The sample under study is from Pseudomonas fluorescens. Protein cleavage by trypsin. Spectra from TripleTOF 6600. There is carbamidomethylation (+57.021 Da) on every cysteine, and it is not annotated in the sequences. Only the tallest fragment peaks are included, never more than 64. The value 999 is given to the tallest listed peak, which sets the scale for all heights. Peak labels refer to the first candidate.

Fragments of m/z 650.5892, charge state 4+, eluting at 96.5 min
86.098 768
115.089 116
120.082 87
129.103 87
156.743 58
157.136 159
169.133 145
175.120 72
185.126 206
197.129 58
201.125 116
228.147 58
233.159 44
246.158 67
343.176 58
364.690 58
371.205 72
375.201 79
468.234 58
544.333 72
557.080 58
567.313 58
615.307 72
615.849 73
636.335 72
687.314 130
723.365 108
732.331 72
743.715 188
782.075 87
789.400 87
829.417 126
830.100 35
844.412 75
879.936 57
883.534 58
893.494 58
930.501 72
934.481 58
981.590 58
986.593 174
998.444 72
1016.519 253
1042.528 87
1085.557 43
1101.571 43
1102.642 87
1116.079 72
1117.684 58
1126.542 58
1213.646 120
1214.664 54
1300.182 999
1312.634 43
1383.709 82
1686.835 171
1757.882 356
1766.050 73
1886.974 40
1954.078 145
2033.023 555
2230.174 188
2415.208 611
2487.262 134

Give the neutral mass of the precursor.
Neutral mass: 2598.328 Da; formula: (m/z − 1.00728) × 4.

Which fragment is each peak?
y1 at 175.120; y2 at 246.158; y3 at 375.201; y8 at 1016.519; y14 at 1686.835; y15 at 1757.882; y17 at 2033.023; y19^3+ at 743.715; y20^3+ at 782.075; y21 at 2415.208; y22^3+ at 829.417; b2 at 185.126; b6 at 567.313; b17^2+ at 934.481; y2-H2O at 228.147; a2 at 157.136; parent^2+ at 1300.182; internal PV-CO at 169.133; internal PV at 197.129; L/I immonium at 86.098; F immonium at 120.082

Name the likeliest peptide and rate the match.
LAADPVFKAELAELDQRIEDEAR [almost certain]

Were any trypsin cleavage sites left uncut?
2, located after K8 and R17.